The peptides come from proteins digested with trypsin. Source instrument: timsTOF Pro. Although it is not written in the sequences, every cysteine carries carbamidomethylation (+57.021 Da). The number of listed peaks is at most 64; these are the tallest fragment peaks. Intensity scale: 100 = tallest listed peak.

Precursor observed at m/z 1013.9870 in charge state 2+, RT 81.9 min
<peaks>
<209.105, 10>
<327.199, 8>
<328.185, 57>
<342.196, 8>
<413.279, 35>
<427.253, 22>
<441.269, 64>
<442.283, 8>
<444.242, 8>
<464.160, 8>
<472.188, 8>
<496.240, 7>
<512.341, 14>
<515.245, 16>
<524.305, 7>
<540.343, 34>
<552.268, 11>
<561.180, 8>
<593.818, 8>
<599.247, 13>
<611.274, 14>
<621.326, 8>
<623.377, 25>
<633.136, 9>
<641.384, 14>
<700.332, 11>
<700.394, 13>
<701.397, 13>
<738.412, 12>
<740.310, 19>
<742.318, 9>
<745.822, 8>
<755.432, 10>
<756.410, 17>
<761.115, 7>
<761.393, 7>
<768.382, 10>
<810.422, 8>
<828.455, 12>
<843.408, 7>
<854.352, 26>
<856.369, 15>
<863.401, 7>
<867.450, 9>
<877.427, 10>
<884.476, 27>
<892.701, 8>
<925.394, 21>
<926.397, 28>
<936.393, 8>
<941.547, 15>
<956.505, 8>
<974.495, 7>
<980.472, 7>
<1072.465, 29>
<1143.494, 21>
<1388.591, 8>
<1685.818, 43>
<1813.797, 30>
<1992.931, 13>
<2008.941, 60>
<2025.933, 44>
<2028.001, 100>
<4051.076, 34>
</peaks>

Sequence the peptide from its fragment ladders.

For the precursor at m/z 1013.9870 in charge state 2+, the neutral mass is 2025.959 Da.

y fragments, read from the C-terminus, starting with one water and one proton (19.018):
y ion 496.240: +477.222 = a gap of unknown composition
y ion 611.274: +115.034 = D
y ion 740.310: +129.036 = E
y ion 854.352: +114.042 = N
y ion 925.394: +71.042 = A
y ion 1072.465: +147.071 = F
y ion 1143.494: +71.029 = A
Between the last y ion and the whole peptide (MH+): 883.47 = a gap of unknown composition

b series, read from the N-terminus, starting from a proton (1.007):
b ion 328.185: +327.178 = a gap of unknown composition
b ion 441.269: +113.084 = L/I
b ion 540.343: +99.074 = V
b ion 641.384: +101.041 = T
b ion 755.432: +114.048 = N
b ion 884.476: +129.044 = E

The steps fix (327.178 Da)LVTNEAFANED(477.222 Da), where a mass stands for residues that they leave open. Mass does not tell L from I, so L stands for either.

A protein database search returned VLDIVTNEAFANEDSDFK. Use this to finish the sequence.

327.178 = VLD (calculated 327.179)
477.222 = SDFK (calculated 477.222)
Peptide mass: 2025.953 Da (calculated).

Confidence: 99%
Assignments: 328.185 = b3 | 413.279 = a4 | 441.269 = b4 | 496.240 = y4 | 512.341 = a5 | 540.343 = b5 | 611.274 = y5 | 623.377 = b6-H2O | 641.384 = b6 | 738.412 = b7-NH3 | 740.310 = y6 | 755.432 = b7 | 854.352 = y7 | 867.450 = b8-NH3 | 884.476 = b8 | 925.394 = y8 | 1072.465 = y9 | 1143.494 = y10